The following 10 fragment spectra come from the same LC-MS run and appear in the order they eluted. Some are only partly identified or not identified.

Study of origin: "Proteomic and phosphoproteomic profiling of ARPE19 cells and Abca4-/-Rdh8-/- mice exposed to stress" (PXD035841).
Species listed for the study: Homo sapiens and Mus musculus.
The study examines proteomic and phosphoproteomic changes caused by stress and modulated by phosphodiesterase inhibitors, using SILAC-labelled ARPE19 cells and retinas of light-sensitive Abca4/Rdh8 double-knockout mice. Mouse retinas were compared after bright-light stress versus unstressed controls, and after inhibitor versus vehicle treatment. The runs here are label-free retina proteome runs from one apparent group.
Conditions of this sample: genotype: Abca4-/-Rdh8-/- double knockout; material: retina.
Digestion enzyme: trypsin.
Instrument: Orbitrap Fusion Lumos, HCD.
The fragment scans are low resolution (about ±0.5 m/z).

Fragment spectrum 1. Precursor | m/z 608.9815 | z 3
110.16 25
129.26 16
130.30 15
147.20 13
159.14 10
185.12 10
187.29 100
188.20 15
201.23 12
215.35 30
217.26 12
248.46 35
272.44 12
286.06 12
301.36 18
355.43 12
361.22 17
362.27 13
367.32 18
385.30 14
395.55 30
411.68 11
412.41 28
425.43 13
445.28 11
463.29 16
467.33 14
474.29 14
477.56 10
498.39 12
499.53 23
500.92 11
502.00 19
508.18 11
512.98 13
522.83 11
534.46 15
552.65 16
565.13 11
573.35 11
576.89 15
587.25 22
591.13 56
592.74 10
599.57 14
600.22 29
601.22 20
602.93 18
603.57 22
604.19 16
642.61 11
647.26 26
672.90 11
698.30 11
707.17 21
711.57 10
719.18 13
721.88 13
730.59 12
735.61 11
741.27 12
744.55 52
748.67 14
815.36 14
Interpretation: KAEVDGSLSDSHVSPPAK as its M+1 isotope
P(correct): 50%
Other candidates: anything else (prob. 50%)
Labelled peaks: 110.16: Imm-H; 129.26: y1-H2O; 147.20: y1; 272.44: b5++; 412.41: y4; 499.53: y5 or y15+++; 502.00: b10++; 512.98: y10++; 602.93: prec-H2O+++; 707.17: b14++; 735.61: y7; 748.67: y15++

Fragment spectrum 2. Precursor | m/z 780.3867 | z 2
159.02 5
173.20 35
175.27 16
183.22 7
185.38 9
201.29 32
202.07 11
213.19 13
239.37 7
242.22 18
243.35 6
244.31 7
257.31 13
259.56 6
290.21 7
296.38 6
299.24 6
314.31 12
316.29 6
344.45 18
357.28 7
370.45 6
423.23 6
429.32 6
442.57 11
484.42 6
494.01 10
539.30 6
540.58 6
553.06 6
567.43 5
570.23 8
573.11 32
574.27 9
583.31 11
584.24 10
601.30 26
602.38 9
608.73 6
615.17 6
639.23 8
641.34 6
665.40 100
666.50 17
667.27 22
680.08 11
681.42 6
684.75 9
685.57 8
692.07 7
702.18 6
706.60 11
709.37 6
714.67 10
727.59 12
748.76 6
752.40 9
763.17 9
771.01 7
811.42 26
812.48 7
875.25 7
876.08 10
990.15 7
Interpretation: TVLDQQPIPM(ox)MDR
P(correct): 50%
Other candidates: TVLQQNPIPMM(ox)DR as its M+1 isotope (prob. 5%); TVLQQN(deam)PIPMM(ox)DR (prob. 5%); anything else (prob. 40%)
Labelled peaks (best match): 173.20: a2; 175.27: y1; 183.22: b2-H2O; 201.29: b2; 290.21: y2; 296.38: b3-H2O; 314.31: b3; 429.32: b4; 539.30: b5-H2O; 665.40: y5; 666.50: y5 13C

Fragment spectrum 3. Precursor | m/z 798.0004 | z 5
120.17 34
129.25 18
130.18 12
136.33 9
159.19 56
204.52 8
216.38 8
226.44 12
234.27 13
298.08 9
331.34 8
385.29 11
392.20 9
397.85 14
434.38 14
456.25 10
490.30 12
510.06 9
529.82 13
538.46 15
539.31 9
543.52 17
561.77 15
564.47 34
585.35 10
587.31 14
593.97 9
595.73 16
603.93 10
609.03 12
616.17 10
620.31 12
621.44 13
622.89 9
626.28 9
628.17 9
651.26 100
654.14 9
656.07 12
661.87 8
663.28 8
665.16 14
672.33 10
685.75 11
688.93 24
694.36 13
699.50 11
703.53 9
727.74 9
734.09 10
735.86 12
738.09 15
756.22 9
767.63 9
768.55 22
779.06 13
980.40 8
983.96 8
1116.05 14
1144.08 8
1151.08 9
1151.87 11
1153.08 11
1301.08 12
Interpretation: KVQHAPPEMGPQPSAEASWQFFM(ox)SDKPLNLSVSLSK as its M+1 isotope
P(correct): 60%
Other candidates: KVQHAPPEMGPQPSAEASWQFFM(ox)SDKPLN(deam)LSVSLSK (prob. 15%); anything else (prob. 25%)
Labelled peaks (best match): 120.17: Imm-F; 129.25: y1-H2O; 159.19: Imm-W; 234.27: y2; 331.34: b6++; 434.38: y4; 510.06: b9++; 538.46: b10++; 564.47: b5; 620.31: y6; 651.26: b12++ or y12++; 699.50: b13++; 1116.05: y19++; 1151.08: y20++

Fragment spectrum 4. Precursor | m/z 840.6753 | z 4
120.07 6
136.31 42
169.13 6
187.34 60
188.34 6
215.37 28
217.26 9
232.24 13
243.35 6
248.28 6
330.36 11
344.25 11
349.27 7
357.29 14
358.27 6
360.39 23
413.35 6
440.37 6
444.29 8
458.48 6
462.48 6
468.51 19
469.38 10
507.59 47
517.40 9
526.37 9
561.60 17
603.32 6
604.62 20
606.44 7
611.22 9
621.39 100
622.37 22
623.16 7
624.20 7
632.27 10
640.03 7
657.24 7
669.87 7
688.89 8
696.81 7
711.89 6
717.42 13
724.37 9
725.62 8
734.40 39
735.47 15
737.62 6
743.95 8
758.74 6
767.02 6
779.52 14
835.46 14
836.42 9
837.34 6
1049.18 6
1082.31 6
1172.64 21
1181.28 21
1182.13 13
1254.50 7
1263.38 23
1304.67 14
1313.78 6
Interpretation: TLESLIELHNKPPIWNEDSGSYTLNFQGR as its M+1 isotope
P(correct): 70%
Other candidates: TLESLIELHN(deam)KPPIWNEDSGSYTLNFQGR (prob. 10%); TLESLIELHNKPPIWN(deam)EDSGSYTLNFQGR (prob. 5%); anything else (prob. 15%)
Labelled peaks (best match): 120.07: Imm-F; 136.31: Imm-Y; 187.34: a2; 232.24: y2; 344.25: b3; 360.39: y3; 413.35: b4-H2O; 507.59: y4; 526.37: b5-H2O; 603.32: y5-H2O; 621.39: y5; 622.37: y5 13C; 640.03: b11++; 717.42: y6-NH3; 734.40: y6; 735.47: y6 13C; 835.46: y7; 836.42: y7 13C; 1049.18: y27+++; 1181.28: b21++

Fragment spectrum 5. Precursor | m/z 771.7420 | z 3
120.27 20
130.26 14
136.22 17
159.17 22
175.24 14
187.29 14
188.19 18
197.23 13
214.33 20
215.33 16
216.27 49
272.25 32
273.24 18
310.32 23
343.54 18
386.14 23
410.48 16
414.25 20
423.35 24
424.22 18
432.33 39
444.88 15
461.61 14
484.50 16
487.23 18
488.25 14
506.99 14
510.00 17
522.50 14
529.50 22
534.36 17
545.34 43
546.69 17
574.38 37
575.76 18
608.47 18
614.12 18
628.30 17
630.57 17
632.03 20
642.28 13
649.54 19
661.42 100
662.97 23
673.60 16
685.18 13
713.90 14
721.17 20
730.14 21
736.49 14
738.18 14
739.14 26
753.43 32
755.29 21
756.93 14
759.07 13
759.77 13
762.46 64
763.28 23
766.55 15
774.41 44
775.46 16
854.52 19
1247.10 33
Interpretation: NTSEIPLVLVGTQDAISSTNPR as its M+1 isotope
P(correct): 85%
Other candidates: anything else (prob. 15%)
Theoretical neutral mass: 2311.2020 Da
Residues whose order the peaks leave open: N1-T2, S3-E4, V10-D14
Labelled peaks: 175.24: y1; 188.19: a2; 216.27: b2; 272.25: y2; 386.14: y3; 414.25: b4-H2O; 423.35: y8++; 432.33: b4; 487.23: y4; 545.34: b5; 574.38: y5; 642.28: b6; 661.42: y6; 673.60: y13++; 730.14: y14++; 755.29: b7; 774.41: y7; 775.46: y7 13C; 854.52: b8

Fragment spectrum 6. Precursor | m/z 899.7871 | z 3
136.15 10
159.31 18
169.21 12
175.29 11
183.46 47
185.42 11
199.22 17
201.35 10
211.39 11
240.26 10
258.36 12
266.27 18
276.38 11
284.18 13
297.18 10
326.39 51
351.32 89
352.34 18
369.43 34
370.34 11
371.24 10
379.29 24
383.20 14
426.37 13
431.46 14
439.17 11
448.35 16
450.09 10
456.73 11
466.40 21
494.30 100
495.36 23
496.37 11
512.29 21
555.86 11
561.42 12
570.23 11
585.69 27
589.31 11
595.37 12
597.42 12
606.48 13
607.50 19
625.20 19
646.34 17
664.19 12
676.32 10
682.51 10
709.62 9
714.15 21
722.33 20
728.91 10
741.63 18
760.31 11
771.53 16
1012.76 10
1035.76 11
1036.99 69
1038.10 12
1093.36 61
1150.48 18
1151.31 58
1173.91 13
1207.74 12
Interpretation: EGPIDLGAC(cam)NQDDWITAVRPVIEK as its M+1 isotope
P(correct): 65%
Other candidates: EGPIDLGAC(cam)N(deam)QDDWITAVRPVIEK (prob. 10%); EGPIDLGAC(cam)NQ(deam)DDWITAVRPVIEK (prob. 10%)
Labelled peaks (best match): 169.21: b2-H2O; 266.27: b3-H2O; 276.38: y2; 284.18: b3; 379.29: b4-H2O; 494.30: b5-H2O; 495.36: b5-H2O 13C; 512.29: b5; 597.42: a6; 682.51: b7; 714.15: y12++; 741.63: y6; 771.53: y13++; 1012.76: y9; 1036.99: y18++; 1093.36: y19++

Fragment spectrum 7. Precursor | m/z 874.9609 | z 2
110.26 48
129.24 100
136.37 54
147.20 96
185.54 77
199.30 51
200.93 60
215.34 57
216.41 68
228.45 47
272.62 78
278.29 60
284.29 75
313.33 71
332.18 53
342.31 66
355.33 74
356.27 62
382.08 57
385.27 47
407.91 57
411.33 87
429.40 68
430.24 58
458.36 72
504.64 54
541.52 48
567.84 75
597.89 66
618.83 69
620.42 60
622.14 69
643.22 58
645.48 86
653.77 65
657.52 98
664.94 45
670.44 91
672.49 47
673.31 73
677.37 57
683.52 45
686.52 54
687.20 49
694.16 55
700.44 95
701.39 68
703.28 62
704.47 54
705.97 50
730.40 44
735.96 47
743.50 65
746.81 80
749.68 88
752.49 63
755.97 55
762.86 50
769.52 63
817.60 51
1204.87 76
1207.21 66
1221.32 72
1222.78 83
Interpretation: no peptide assigned

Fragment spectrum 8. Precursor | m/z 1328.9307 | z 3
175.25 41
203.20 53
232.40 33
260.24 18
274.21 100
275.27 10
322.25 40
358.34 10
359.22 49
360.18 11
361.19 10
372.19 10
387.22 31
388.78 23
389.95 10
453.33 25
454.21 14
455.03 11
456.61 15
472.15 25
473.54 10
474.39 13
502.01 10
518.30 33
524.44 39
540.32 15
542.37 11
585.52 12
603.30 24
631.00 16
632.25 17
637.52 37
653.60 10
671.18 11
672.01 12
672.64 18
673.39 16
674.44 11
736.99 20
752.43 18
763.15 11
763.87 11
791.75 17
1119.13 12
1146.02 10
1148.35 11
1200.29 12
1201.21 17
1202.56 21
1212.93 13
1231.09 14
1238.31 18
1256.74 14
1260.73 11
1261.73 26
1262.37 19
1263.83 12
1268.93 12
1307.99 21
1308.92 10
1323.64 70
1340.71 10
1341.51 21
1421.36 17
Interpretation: MAAISESNINLC(cam)GSHC(cam)GVSIGEDGPSQ(deam)M(ox)ALEDLAMFR
P(correct): 30%
Other candidates: MAAISESNINLC(cam)GSHC(cam)GVSIGEDGPSQM(ox)ALEDLAMFR as its M+1 isotope (prob. 25%); MAAISESNIN(deam)LC(cam)GSHC(cam)GVSIGEDGPSQM(ox)ALEDLAMFR (prob. 15%); MAAISESN(deam)INLC(cam)GSHC(cam)GVSIGEDGPSQM(ox)ALEDLAMFR (prob. 10%); anything else (prob. 20%)
Labelled peaks (best match): 175.25: y1; 203.20: b2; 274.21: b3; 322.25: y2; 387.22: b4; 453.33: y3; 474.39: b5; 524.44: y4; 603.30: b6; 637.52: y5; 752.43: y6; 1238.31: y34+++; 1261.73: y35+++; 1341.51: y25++ or y11; 1421.36: y26++

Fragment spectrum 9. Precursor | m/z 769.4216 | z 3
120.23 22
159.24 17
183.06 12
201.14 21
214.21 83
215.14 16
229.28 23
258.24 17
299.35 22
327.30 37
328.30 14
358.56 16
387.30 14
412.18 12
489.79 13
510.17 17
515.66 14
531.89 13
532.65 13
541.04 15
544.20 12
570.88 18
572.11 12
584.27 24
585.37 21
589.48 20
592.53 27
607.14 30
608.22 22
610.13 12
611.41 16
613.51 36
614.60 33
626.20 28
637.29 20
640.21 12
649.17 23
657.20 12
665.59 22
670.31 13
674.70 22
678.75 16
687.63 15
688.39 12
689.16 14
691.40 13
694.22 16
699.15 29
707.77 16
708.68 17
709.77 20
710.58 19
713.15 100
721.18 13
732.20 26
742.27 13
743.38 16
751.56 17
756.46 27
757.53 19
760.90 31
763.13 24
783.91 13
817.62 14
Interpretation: unassigned

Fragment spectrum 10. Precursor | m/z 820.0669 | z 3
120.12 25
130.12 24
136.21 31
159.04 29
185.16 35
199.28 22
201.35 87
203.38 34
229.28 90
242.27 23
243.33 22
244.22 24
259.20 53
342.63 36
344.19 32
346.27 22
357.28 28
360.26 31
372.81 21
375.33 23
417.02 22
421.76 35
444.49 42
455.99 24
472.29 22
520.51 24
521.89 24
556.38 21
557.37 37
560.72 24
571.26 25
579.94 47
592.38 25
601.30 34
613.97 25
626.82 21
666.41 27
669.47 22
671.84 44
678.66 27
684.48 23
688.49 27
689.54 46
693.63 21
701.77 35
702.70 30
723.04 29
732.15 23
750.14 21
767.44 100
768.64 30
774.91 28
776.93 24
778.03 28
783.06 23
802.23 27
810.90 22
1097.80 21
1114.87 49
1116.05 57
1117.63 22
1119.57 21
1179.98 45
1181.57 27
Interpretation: VEDGAEELEDLVHFSVSELPSR as its M+1 isotope
P(correct): 55%
Other candidates: anything else (prob. 45%)
Labelled peaks: 120.12: Imm-F; 201.35: a2 or b4++; 229.28: b2; 244.22: y2-H2O; 344.19: b3; 472.29: y4 or b5; 579.94: y10++; 601.30: y5 or b6; 688.49: y6; 1114.87: y20++; 1179.98: y21++